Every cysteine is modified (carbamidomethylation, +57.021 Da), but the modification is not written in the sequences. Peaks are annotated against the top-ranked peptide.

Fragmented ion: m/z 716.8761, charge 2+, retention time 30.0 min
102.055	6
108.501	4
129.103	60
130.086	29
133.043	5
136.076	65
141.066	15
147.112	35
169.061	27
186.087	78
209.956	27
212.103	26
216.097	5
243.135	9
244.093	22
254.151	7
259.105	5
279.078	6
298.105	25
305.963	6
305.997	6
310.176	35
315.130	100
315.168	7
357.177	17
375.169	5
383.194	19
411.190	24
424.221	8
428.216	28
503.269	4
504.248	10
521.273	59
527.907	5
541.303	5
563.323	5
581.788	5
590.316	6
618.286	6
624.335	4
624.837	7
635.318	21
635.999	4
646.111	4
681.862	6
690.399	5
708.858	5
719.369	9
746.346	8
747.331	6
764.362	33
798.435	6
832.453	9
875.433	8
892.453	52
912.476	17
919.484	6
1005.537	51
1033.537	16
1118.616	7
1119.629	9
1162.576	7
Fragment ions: 147.112 is y1 +K, 310.176 is y2 +Y, 424.221 is y3 +N, 521.273 is y4 +P, 635.318 is y5 +N, 764.362 is y6 +E, 892.453 is y7 +K, 1005.537 is y8 +L, 503.269 is y8²⁺, 1118.616 is y9 +L, 624.335 is y10²⁺ +E, 186.087 is b2 +AN, 315.130 is b3 +E, 428.216 is b4 +L, 541.303 is b5 +L, 798.435 is b7 +KE, 912.476 is b8 +N, 129.103 is y1-H2O, 130.086 is y1-NH3, 504.248 is y4-NH3, 618.286 is y5-NH3, 746.346 is y6-H2O, 747.331 is y6-NH3, 875.433 is y7-NH3, 169.061 is b2-NH3, 298.105 is b3-NH3, 411.190 is b4-NH3, 212.103 is NP internal, 216.097 is NE-CO internal, 243.135 is EL internal, 244.093 is NE internal, 357.177 is NEL internal, 375.169 is PNY internal, 102.055 is immonium E, 136.076 is immonium Y, 1119.629 is y9 M+1
Possible sequences:
* ANELLKENPNYK	confident, 99%
PTMs: none
Molecular formula: C63H101N17O21
Calculated mass: 1431.7358 Da
Error: +1.3 ppm
Matched intensity: 82%
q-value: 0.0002
Observed mass: 1431.738 Da
Order not shown by the fragments: A1-N2
Further peaks fit a co-eluting peptide: ASLENSLEETKGR (2+), giving 719.369 is y6, 832.453 is y7, 919.484 is y8, 1162.576 is y10

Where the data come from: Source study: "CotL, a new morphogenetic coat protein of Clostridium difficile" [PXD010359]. Species: Clostridioides difficile 630. Sample conditions: strain: 630; material: spores; extract: total spore proteins, urea 8 M. The enzyme used for digestion was trypsin. Spectra were recorded on Q Exactive HF using HCD fragmentation.